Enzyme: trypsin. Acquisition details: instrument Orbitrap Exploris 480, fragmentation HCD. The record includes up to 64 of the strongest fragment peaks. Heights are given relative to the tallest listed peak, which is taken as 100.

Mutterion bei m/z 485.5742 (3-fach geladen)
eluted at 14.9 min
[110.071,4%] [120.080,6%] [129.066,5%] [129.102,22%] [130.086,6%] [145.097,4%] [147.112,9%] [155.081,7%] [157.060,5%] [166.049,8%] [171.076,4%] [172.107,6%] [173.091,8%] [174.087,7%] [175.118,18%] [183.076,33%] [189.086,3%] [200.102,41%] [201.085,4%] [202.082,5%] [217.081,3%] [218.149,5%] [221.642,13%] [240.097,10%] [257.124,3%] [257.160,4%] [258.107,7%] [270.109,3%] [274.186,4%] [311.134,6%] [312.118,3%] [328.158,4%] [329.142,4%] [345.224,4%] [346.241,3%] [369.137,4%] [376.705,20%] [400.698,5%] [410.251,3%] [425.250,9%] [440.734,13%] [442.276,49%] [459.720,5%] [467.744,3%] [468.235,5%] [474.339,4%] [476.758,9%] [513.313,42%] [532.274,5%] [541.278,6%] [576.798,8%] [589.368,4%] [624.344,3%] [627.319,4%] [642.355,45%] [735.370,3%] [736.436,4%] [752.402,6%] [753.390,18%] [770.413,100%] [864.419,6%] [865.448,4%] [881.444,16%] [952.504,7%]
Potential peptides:
1) NSTAESEFDKKAK (confidence 90%)
Modified residues: none; Explained intensity: 16%; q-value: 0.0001
Identified fragments:
120.080,F immonium
129.102,y_1-H2O
130.086,y_1-NH3
147.112,y_1
174.087,a_2
202.082,b_2
218.149,y_2
346.241,y_3
474.339,y_4
476.758,y_8++
532.274,y_9-H2O++
541.278,y_9++
576.798,y_10++
589.368,y_5
627.319,y_11++
736.436,y_6
952.504,y_8
Probably co-isolated: AQQEAPAVR, 2+, precursor 485.26. Ions: y_1 175.118, b_2 200.102, y_2 274.186, b_3 328.158, y_3 345.224, y_4 442.276, y_5 513.313, y_6 642.355, y_7 770.413